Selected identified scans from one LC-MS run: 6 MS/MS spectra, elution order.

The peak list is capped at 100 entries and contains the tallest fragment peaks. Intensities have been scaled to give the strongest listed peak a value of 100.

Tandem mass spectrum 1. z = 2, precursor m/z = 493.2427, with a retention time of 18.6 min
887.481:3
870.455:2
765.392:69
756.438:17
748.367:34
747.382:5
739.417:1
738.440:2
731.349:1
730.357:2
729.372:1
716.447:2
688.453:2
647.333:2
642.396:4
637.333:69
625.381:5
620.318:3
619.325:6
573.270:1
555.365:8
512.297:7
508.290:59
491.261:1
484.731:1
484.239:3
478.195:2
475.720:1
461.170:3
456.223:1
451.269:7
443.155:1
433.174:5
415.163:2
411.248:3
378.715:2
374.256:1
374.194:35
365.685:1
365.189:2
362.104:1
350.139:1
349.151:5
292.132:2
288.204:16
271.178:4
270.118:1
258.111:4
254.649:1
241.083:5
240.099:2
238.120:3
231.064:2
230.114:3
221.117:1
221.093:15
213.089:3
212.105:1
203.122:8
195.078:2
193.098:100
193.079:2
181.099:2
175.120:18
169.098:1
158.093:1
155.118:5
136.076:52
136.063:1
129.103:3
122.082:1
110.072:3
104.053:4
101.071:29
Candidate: GYQEGYLR
Probability correct: 0.99
Bonds covered: 6 of 7; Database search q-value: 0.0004; Stretches of unproven order: G1-Y2
Interpreted peaks:
193.098	a2
765.392	y6
637.333	y5
508.290	y4
136.076	immonium Y
374.194	y6-18^2
748.367	y6-17
101.071	immonium Q
175.120	y1
288.204	y2
221.093	b2
451.269	y3
619.325	y5-18
349.151	b3
747.382	y6-18
258.111	int QE
271.178	y2-17
461.170	b4-17
484.239	p-18^2
230.114	int QE-28
292.132	int YQ
240.099	int QE-18
478.195	b4
158.093	y1-17
484.731	p-17^2
456.223	y7-17^2
254.649	y4^2
491.261	y4-17
Further peaks fit a co-eluting peptide: VMNSPVLAR, 2+, precursor 493.78. Ions: y5 555.365, y6 642.396, y7 756.438, y8 887.481

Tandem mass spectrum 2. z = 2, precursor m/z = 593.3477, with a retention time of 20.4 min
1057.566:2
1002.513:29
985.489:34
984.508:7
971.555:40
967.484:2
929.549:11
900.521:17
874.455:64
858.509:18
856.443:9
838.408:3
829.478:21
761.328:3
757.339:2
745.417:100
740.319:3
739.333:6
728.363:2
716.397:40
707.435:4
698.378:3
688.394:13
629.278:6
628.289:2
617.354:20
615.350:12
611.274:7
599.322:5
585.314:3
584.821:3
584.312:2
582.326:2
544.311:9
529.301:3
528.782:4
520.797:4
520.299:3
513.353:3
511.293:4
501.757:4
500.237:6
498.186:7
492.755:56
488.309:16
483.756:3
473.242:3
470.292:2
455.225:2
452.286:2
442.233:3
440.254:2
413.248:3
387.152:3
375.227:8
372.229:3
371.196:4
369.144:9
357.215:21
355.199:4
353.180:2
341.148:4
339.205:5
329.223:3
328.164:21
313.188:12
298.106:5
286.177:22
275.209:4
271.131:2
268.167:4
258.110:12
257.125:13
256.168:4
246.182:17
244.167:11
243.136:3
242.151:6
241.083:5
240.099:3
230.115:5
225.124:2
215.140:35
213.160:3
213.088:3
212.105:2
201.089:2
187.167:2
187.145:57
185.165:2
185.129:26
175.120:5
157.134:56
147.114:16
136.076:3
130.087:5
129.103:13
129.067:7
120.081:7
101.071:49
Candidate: TLAAITATAQPK
Probability correct: 0.99
Bonds covered: 9 of 11; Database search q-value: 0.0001; Stretches of unproven order: T1-L2, T8-A9
Interpreted peaks:
187.145	a2
101.071	immonium Q
716.397	y7
971.555	y10
215.140	b2
286.177	b3
829.478	y8
357.215	b4
900.521	y9
147.114	y1
129.103	y1-18
615.350	y6
244.167	y2
544.311	y5
130.087	y1-17
339.205	b4-18
355.199	y3-17
256.168	int LAA
268.167	b3-18
372.229	y3
452.286	b5-18

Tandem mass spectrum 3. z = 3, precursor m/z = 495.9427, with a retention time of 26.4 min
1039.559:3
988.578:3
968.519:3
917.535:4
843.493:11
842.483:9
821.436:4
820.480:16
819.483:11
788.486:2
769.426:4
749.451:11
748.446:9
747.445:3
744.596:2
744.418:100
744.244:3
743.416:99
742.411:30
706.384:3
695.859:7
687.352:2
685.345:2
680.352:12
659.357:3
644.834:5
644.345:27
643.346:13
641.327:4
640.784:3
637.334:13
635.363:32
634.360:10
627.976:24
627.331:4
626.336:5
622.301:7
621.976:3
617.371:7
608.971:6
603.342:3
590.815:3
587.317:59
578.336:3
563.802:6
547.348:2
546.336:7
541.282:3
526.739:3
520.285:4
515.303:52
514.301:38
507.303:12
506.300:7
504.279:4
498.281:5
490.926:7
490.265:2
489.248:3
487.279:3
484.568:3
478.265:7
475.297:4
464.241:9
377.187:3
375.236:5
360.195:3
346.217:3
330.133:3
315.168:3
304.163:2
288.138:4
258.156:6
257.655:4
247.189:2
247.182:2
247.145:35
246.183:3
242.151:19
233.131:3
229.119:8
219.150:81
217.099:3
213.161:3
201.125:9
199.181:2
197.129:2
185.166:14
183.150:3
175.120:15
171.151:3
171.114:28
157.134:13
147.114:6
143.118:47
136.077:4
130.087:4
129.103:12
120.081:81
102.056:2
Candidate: VIFSAAQKYPSFK
Probability correct: 0.90
Bonds covered: 8 of 12; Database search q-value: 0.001; Stretches of unproven order: V1-I2, A6-Q7, P10-F12
Interpreted peaks:
120.081	immonium F
185.166	a2
637.334	y11^2
129.103	y1-18
478.265	y4
563.802	y10^2
147.114	y1
520.285	y9^2
136.077	immonium Y
769.426	y6
130.087	y1-17
641.327	y5
968.519	y8
1039.559	y9
213.161	b2
490.265	p-17^3
Further peaks fit a co-eluting peptide: GLAIGAPYVK, 2+, precursor 494.80. Ions: b2 171.114, b3 242.151, y2 246.183, y4 506.300, y6 634.360, b8 743.416, y7 747.445, b9 842.483

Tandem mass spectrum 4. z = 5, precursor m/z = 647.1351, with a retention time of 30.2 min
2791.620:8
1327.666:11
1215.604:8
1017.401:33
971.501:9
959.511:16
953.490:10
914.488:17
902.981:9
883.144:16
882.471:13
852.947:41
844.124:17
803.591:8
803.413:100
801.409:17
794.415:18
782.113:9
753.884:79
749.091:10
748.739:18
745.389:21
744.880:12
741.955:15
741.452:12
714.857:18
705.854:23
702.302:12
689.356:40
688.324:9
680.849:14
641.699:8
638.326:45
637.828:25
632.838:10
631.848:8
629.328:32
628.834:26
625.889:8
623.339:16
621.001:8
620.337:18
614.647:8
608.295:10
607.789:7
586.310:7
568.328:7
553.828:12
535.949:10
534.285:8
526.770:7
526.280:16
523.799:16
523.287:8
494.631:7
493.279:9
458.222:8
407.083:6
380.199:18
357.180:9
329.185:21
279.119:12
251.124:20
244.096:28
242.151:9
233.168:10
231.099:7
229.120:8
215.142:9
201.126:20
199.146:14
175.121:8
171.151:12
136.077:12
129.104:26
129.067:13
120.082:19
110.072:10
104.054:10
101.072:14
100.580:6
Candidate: AGDITEDPATKDLTVVVEDQETQKLMKEK
Probability correct: 0.90
Bonds covered: 14 of 28; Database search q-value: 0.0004; Stretches of unproven order: A1-G2, P8-D12, Q20-K29
Interpreted peaks:
803.413	y13^2
753.884	y12^2
852.947	y14^2
689.356	y11^2
244.096	b3
129.104	y1-18
705.854	b14-18^2
745.389	y12-18^2 isotope
329.185	a4
714.857	b14^2
794.415	y13-18^2
844.124	y22^3
623.339	y10-17^2
101.072	a2
680.849	y11-17^2
129.067	b2
882.471	y23^3
744.880	y12-18^2
702.302	b7
1327.666	b13
104.054	immonium M
608.295	b12^2 isotope
535.949	y13^3
357.180	b4
631.848	y10^2
458.222	b5
607.789	b12^2

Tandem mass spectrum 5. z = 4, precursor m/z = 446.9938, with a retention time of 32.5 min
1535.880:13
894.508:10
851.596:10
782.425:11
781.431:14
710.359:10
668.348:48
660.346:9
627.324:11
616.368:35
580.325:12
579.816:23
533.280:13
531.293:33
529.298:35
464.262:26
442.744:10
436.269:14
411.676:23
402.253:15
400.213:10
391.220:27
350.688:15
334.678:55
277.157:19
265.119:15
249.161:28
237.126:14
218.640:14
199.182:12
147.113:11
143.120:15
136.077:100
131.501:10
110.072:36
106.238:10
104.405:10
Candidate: GLHGVYTYLLHEVQR
Probability correct: 0.99
Bonds covered: 8 of 14; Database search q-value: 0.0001; Stretches of unproven order: G1-V5, V13-R15
Interpreted peaks:
136.077	immonium Y
334.678	y5^2
668.348	y5
110.072	immonium H
529.298	y8^2
531.293	y4
249.161	int YL-28
391.220	y6^2
464.262	b5
579.816	y9^2
277.157	int YL
265.119	int YT
143.120	a2
402.253	y3
436.269	a5
781.431	y6
627.324	b6
710.359	b7-18
894.508	y7

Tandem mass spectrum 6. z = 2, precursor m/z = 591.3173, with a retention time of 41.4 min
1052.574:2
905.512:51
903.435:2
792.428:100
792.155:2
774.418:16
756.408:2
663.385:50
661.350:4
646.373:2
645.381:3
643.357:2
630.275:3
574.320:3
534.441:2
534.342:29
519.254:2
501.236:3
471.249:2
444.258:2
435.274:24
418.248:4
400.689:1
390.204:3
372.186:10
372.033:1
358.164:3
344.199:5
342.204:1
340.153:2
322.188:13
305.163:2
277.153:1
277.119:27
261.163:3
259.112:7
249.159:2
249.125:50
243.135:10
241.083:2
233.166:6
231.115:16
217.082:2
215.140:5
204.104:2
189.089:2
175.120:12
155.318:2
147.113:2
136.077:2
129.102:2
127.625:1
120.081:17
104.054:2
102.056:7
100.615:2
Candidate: EFIEEVLFR
Probability correct: 0.99
Bonds covered: 8 of 8; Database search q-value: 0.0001; Stretches of unproven order: none
Interpreted peaks:
792.428	y6
905.512	y7
249.125	a2
663.385	y5
534.342	y4
277.119	b2
435.274	y3
120.081	immonium F
774.418	y6-18
322.188	y2
175.120	y1
243.135	int IE
259.112	b2-18
102.056	a1
233.166	int FI-28
215.140	int IE-28
418.248	y3-17
358.164	int EEV
501.236	b4-18
630.275	b5-18
390.204	b3
261.163	int FI
1052.574	y8
305.163	y2-17
471.249	int IEEV
444.258	y7-18^2
340.153	int EEV-18
342.204	int EVL

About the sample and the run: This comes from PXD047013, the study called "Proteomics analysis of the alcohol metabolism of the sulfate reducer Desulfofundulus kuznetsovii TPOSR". The sample derives from Desulfofundulus sp. TPOSR. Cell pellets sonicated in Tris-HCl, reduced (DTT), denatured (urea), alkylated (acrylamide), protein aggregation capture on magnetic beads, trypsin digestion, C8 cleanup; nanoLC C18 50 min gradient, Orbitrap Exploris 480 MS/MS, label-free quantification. Conditions of this sample: strain: TPOSR (DSM 110707); genome: GCF_011393055.1; material: cells; treatment: lactate (20 mM) as electron donor; time: mid-exponential phase. Protease used: trypsin. Mass spectrometer Orbitrap Exploris 480, fragmentation HCD.